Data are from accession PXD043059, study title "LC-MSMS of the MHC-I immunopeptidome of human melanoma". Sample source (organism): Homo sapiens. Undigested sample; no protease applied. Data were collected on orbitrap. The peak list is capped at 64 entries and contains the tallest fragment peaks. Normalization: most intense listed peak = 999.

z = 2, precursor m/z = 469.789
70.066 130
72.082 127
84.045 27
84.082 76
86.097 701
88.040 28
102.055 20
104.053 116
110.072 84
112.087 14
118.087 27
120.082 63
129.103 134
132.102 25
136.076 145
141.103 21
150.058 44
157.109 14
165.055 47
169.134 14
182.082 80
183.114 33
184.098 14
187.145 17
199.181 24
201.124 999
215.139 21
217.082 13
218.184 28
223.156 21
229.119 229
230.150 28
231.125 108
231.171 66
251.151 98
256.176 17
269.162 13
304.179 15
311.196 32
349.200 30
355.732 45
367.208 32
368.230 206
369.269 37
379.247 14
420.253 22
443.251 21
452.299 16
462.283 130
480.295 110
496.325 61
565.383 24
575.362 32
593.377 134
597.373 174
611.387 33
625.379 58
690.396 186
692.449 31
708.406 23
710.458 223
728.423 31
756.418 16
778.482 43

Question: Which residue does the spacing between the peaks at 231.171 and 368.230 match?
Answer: The match is histidine (H): gap 137.059, residue mass 137.059.

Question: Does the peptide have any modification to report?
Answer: No modification to report.

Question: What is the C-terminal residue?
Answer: It is valine (V).

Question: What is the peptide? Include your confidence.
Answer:
1. DILTKHLV, probability 0.99

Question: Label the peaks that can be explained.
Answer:
72.082,Imm-V
84.082,Imm-K-NH3
86.097,Imm-L/I
88.040,a1
110.072,Imm-H
118.087,y1
187.145,internal LT-CO
201.124,a2
215.139,internal LT
223.156,internal HL-CO
229.119,b2
230.150,internal TK
231.171,y2
251.151,internal HL
349.200,internal TKH-H2O
355.732,y6^2
367.208,internal TKH
368.230,y3
379.247,internal KHL
443.251,b4
480.295,internal LTKH
496.325,y4
597.373,y5
690.396,b6-H2O
692.449,y6-H2O
708.406,b6
710.458,y6

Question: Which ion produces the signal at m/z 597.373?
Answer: m/z 597.373: y5, the last 5 residues (TKHLV), charge 1+.

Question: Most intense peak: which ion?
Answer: Identity of m/z 201.124: a2 - the first 2 residues (DI), charge 1+, minus CO.